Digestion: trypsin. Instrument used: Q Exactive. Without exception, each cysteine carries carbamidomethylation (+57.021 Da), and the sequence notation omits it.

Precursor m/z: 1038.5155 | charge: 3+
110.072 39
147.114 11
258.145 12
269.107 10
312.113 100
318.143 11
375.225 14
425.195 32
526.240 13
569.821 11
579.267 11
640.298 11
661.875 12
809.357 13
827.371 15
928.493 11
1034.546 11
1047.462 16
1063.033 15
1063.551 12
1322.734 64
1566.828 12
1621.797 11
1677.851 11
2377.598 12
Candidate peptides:
  [+43.0058]-MHLTATEYGPYLQNEPSPLHTTTIVEK: 0.40
Measured neutral mass: 3112.525 Da
Fragment assignments: imm(H) 110.07, y1+ 147.11, y2-H2O+ 258.15, b2+ 312.11, int. YGP 318.14, y3+ 375.23, b3+ 425.20, b4+ 526.24, y10++ 569.82, b5-H2O+ 579.27, y12++ 661.88, b7-H2O+ 809.36, b7+ 827.37, y8+ 928.49, b9+ 1047.46, y12+ 1322.73